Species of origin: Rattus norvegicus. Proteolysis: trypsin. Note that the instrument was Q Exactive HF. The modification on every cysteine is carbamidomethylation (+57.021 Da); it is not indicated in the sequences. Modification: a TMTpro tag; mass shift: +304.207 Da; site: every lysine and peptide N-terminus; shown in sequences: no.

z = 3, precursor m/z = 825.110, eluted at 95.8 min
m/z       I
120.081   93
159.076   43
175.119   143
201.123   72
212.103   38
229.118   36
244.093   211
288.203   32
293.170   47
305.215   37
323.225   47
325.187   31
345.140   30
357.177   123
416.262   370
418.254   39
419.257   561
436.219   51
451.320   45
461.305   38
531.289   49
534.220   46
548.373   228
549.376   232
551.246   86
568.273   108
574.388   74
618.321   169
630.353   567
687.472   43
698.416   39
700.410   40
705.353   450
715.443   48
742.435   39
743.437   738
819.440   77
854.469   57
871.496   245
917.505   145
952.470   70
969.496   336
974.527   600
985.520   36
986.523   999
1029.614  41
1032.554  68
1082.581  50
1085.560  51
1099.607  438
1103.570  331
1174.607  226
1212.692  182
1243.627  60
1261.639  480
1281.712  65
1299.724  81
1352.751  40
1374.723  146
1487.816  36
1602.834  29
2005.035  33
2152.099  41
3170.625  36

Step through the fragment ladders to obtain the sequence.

Precursor record: m/z 825.110 | charge 3+ | neutral mass 2472.308 Da.

Stepping through the y ions from the C-terminus, beginning from water plus a proton (19.018):
y1 175.119: +156.101 = R
y2 288.203: +113.084 = L/I
y? 416.262: +128.059 = possibly Q, or A + G
y? 531.289: +115.027 = D
y? 618.321: +87.032 = S
y? 705.353: +87.032 = S
y? 917.505: +212.152 = possibly L/I + V
y? 974.527: +57.022 = G
y? 1103.570: +129.043 = E
y? 1174.607: +71.037 = A
y? 1261.639: +87.032 = S
y? 1374.723: +113.084 = L/I
y? 1487.816: +113.093 = L/I
y? 1602.834: +115.018 = D
Remaining mass between the last y ion and MH+: 870.48 = a gap that this step does not resolve

b ladder, starting at 1.007 for a proton, read from the N-terminus:
b1 419.257: +418.250 = N with the terminal +304.21
b3 630.353: +211.096 = possibly N + P
b4 743.437: +113.084 = L/I
b5 871.496: +128.059 = Q
b6 986.523: +115.027 = D
b7 1099.607: +113.084 = L/I
b8 1212.692: +113.085 = L/I
b9 1299.724: +87.032 = S

Result: N[211.096]LQDLLSAEG[212.152]SSD[128.059]LR, incomplete where a mass is shown. L stands for leucine or isoleucine, which have the same mass.

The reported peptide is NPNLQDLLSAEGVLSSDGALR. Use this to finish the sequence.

211.096 = PN (calculated 211.096)
212.152 = VL (calculated 212.152)
128.059 = GA (calculated 128.059)
Peptide mass: 2472.314 Da (calculated).

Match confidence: 99%
Annotation: 986.52 = b6 | 743.44 = b4 | 974.53 = y10 | 630.35 = b3 | 419.26 = b1 | 1261.64 = y13 | 705.35 = y7 | 1099.61 = b7 | 416.26 = y4 | 969.50 = b6-17 | 1103.57 = y11 | 871.50 = b5 | 1174.61 = y12 | 244.09 = QD internal | 1212.69 = b8 | 618.32 = y6 | 1374.72 = y14 | 917.51 = y9 | 175.12 = y1 | 357.18 = LQD internal | 568.27 = PNLQD internal | 1299.72 = b9 | 819.44 = prec-17^3 | 201.12 = LS internal | 1281.71 = b9-18 | 1243.63 = y13-18 | 854.47 = b5-17 | 1085.56 = y11-18 | 1082.58 = b7-17 | 531.29 = y5 | 715.44 = a4 | 159.08 = SA internal | 1352.75 = b10-18 | 212.10 = PN internal | 305.22 = intact tag | 229.12 = DL internal | 1487.82 = y15 | 288.20 = y2 | 325.19 = PNL internal | 345.14 = SAEG internal | 1602.83 = y16